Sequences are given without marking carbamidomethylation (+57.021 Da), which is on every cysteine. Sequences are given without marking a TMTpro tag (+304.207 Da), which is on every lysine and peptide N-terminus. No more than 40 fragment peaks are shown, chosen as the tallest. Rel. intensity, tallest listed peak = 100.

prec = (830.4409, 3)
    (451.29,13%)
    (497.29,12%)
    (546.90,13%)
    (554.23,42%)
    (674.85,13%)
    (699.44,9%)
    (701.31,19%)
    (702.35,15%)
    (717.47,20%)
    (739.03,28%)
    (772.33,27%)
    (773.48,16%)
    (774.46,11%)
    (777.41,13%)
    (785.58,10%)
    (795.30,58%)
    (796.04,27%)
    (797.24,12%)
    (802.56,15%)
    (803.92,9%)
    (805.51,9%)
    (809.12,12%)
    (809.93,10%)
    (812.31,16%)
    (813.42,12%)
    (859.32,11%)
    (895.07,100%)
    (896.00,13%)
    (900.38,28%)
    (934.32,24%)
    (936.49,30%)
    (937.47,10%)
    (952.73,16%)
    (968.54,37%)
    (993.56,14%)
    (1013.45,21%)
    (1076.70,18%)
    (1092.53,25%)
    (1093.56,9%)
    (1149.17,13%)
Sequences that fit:
1. FANSLVGVQQQLQAFN(deam)TYR (medium, 80%)
Peak assignments:
- 895.07: b14++
- 795.30: b12++
- 554.23: y4
- 968.54: b15++
- 936.49: b6
- 900.38: y7
- 739.03: b11++
- 772.33: y6
- 1092.53: b8
- 1013.45: y8
- 701.31: y5
- 1076.70: b17++
- 773.48: y6 M+1
- 993.56: b7
- 674.85: b10++
- 777.41: y13++
- 1149.17: b18-H2O++
- 937.47: b6 M+1
- 1093.56: b8 M+1
- 699.44: y11++

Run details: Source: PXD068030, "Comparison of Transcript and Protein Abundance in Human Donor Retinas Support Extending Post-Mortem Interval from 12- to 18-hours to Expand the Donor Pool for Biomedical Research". The biological material was derived from Homo sapiens. Experimental condition: material: retina (macular punch inferior to fovea); mixed in multiplex: post-mortem interval 12 h and 18 h, 7 donors; fraction: high pH fraction 31% acetonitrile. Proteins were proteolysed with trypsin. Run on Orbitrap Eclipse, fragmented with CID. Fragment tolerance: 0.5 m/z.